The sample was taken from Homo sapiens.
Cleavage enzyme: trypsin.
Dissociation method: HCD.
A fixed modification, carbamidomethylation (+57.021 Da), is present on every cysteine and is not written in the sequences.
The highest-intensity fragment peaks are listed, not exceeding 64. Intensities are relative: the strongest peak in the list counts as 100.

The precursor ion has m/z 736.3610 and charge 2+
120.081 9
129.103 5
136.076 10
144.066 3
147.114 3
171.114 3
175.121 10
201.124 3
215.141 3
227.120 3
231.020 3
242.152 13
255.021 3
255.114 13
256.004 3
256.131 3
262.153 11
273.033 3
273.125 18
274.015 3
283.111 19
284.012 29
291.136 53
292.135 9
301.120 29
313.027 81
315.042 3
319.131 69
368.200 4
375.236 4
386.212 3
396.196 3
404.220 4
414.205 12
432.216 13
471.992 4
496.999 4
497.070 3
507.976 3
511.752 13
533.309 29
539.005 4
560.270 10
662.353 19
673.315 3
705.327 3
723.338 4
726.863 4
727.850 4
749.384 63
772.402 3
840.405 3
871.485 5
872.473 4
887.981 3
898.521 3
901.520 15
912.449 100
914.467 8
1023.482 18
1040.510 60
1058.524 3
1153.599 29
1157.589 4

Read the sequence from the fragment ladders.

Taking the precursor at m/z 736.3610 with its charge of 2+, we get a neutral mass of 1470.707 Da.

The y series goes from the C-terminus, and its starting value is water plus a proton (19.018):
y1 175.121: +156.103 = R
y2 262.153: +87.032 = S
y3 375.236: +113.083 = L/I
y5 533.309: +158.073 = a gap, perhaps A + S, or G + T
y6 662.353: +129.044 = E
y7 749.384: +87.031 = S
y8 912.449: +163.065 = Y
y9 1040.510: +128.061 = Q
y10 1153.599: +113.089 = L/I
Gap from the last y ion to MH+: 318.12 = residues not identified by this step

b series, N-terminal end first, starting from the mass of a proton (1.007):
b(n) 319.131: +318.124 = residues not identified by this step
b(n) 432.216: +113.085 = L/I
b(n) 560.270: +128.054 = Q
b(n) 723.338: +163.068 = Y

So far the sequence reads [gap 318.124]LQYSE[gap 158.073]LSR, with masses in place of the unread parts. Mass does not tell L from I, so L stands for either.

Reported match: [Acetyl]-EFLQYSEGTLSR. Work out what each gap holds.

- [Acetyl]-EF: calculated 318.122, observed 318.124
- GT: calculated 158.069, observed 158.073
Whole peptide: calculated 1470.699 Da, measured 1470.707.

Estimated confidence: 0.99
Peak labels: y8+ (912.45), b2+ (319.13), y7+ (749.38), y9+ (1040.51), a2+ (291.14), y5+ (533.31), b2-H2O+ (301.12), y10+ (1153.60), y6+ (662.35), y9-NH3+ (1023.48), y9-H2O++ (511.75), internal-LQ (242.15), b3+ (432.22), b3-H2O+ (414.21), y2+ (262.15), b4+ (560.27), y1+ (175.12), immonium Y (136.08), immonium F (120.08), y3+ (375.24), b5+ (723.34), a3+ (404.22), p-NH3++ (727.85), internal-LS (201.12), internal-TL (215.14), a1+ (144.07), b5-H2O+ (705.33)